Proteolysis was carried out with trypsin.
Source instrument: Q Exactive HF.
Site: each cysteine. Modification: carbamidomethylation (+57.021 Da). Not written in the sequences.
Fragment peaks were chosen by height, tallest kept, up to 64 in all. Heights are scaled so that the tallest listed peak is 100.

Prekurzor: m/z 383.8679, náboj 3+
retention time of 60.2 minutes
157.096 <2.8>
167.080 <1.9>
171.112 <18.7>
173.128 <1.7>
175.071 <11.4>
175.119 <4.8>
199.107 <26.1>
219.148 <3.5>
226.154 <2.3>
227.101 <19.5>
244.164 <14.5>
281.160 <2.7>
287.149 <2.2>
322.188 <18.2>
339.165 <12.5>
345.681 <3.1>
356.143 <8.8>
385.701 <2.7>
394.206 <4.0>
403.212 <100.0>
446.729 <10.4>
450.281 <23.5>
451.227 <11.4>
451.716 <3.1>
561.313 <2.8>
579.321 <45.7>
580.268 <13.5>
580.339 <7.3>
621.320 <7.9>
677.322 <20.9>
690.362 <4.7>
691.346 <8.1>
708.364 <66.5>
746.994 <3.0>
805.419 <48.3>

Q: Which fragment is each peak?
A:
450.281	y3 +FRK
579.321	y4 +E
708.364	y5 +E
805.419	y6 +P
403.212	y6^2
446.729	y7^2 +S
171.112	b2 +GL
561.313	y4-H2O
281.160	y4-H2O^2
345.681	y5-H2O^2
394.206	y6-H2O^2
175.071	SS internal
199.107	PE-CO internal
227.101	PE internal
356.143	PEE internal

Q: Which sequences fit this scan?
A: GLSSPEEFRK
Match probability: 0.99
Competing matches: none close